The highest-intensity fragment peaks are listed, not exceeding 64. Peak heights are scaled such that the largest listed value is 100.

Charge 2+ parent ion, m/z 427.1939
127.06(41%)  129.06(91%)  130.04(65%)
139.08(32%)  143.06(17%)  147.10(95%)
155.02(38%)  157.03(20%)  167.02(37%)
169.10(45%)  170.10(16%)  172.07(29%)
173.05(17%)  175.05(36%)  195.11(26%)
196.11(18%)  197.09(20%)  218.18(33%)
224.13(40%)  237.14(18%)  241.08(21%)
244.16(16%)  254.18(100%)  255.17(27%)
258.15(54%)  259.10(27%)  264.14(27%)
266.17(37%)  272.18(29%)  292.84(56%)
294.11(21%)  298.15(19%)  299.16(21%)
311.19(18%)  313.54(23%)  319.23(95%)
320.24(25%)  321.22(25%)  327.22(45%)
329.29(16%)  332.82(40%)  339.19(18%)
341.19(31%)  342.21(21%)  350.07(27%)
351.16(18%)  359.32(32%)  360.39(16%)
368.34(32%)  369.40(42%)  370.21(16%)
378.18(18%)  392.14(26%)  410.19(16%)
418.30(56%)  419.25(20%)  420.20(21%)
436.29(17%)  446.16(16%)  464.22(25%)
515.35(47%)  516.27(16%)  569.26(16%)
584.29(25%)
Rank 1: GNS[+79.9663]PVTAK, probability 0.99
Modified residues: phosphorylation on S3
Formula: C32H57N10O15P
Precursor error: -1.2 ppm
Explained intensity: 22%
Organism: Mus musculus
Precursor neutral mass: 852.373 Da
Fragment annotation: y1 = 147.10 | b2 = 172.07 | y2 = 218.18 | b3-H3PO4 = 241.08 | y5 2+ = 258.15 | a3 = 311.19 | y3 = 319.23 | b3 = 339.19 | y5 = 515.35 | y5 13C = 516.27 | y6-H3PO4 = 584.29

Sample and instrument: The sample derives from Mus musculus. Recorded on Orbitrap Fusion Lumos. Fragment tolerance: 0.5 m/z.